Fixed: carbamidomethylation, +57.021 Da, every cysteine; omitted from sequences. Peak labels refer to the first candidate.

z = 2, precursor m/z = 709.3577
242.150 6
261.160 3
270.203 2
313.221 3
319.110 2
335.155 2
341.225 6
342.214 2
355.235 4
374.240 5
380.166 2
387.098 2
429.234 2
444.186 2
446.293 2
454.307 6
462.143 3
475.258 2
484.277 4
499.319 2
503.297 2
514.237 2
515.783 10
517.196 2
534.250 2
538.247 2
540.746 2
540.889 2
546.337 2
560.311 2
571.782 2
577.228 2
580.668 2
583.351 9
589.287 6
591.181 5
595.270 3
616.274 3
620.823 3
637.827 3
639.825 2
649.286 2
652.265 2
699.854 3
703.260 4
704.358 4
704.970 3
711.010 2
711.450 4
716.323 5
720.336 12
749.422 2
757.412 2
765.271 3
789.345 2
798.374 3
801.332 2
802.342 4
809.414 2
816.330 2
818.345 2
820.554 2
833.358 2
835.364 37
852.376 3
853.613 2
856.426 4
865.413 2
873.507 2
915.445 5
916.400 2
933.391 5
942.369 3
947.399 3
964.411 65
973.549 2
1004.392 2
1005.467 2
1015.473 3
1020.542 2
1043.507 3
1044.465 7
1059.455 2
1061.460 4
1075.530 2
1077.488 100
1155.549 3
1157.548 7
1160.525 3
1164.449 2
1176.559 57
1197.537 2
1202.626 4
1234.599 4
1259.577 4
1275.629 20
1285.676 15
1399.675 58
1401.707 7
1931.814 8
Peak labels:
| m/z | ion |
|---|---|
| 1077.49 | y9 |
| 964.41 | y8 |
| 1176.56 | y10 |
| 835.36 | y7 |
| 1275.63 | y11 |
| 720.34 | y6 |
| 583.35 | b6 |
| 1044.47 | b10 |
| 1157.55 | b11 |
| 242.15 | b3 |
| 454.31 | b5 |
| 341.23 | b4 |
| 374.24 | y3 |
| 261.16 | y2 |
| 818.35 | y7-17 |
| 560.31 | y5 |
ID: AAVVIEDCGEIKN (confidence 0.99)
Modified residues: only the fixed ones
Calculated monoisotopic mass: 1416.6919 Da
Mass error: +6.3 ppm
Intensity explained: 52%
Bonds covered: 9 of 12
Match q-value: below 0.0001
From protein: Peptidyl-prolyl cis-trans isomerase (AM587_10016752, W2P548)
Protein's organism: Phytophthora nicotianae

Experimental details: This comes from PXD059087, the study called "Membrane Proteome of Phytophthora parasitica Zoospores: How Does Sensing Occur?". Biological source: Phytophthora nicotianae. Sample details: material: zoospore flagella membrane fraction; time: zoospore stage; medium: V8 liquid medium, then 2% water agar for 7 days, zoospores released in water; extract: membrane-enriched (Mem-PER), SDS-PAGE gel band in-gel tryptic digest. For digestion, trypsin was used. Data acquired on timsTOF Pro.